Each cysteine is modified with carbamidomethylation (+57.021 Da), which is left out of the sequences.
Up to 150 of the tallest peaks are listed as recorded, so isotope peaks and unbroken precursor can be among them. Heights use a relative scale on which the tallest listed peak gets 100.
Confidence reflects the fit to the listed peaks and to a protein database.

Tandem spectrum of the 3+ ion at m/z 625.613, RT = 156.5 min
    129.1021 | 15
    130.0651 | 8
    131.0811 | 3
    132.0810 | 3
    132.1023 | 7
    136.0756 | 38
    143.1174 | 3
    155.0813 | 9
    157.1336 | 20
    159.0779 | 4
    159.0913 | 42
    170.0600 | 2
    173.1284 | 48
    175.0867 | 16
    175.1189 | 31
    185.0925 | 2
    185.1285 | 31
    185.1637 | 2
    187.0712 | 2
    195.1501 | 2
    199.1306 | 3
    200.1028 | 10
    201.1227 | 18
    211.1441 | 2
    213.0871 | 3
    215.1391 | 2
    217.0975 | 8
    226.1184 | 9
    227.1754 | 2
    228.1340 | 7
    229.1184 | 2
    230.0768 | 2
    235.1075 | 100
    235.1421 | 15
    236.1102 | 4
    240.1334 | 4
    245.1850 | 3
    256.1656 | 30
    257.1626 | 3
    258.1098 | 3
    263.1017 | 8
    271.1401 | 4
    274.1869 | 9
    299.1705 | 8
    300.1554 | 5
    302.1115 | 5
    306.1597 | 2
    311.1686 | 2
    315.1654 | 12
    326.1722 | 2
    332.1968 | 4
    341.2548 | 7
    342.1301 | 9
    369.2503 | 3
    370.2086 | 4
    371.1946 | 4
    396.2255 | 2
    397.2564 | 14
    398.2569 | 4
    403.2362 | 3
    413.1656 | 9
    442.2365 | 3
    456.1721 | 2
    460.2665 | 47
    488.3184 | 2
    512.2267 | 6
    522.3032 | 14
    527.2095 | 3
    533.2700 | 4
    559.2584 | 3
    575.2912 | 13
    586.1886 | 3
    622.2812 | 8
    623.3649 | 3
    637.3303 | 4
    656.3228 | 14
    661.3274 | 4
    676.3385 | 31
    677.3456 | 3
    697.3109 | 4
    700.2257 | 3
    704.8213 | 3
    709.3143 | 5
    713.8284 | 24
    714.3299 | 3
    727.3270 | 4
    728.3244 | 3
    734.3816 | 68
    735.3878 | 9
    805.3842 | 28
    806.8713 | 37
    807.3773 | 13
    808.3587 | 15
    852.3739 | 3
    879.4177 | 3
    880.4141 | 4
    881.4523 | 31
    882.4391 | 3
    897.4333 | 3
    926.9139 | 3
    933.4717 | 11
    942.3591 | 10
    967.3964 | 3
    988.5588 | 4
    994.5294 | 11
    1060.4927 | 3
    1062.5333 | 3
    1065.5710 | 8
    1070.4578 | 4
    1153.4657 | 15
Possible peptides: {"DFWDNLEKETDWVR and a sodium ion in place of a proton (+21.982 Da), position not fixed by the fragments": "probable"}
Measured neutral mass: 1873.817 Da
Matched peaks:
159.0913: immonium W
175.1189: y1
235.1075: a2
236.1102: a2 isotope
257.1626: y2-NH3
263.1017: b2
274.1869: y2
460.2665: y3
527.2095: b8-NH3 2+
575.2912: y4
586.1886: b4
676.3385: y5
677.3456: y5 isotope
700.2257: b5
704.8213: y11-H2O 2+
713.8284: y11 2+
714.3299: y11 2+ isotope
805.3842: y6
806.8713: y12 2+
807.3773: y12 2+ isotope
880.4141: y13 2+
933.4717: y7
942.3591: b7
1062.5333: y8
1070.4578: b8

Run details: Digest: trypsin. MS/MS acquired on Q Exactive Plus.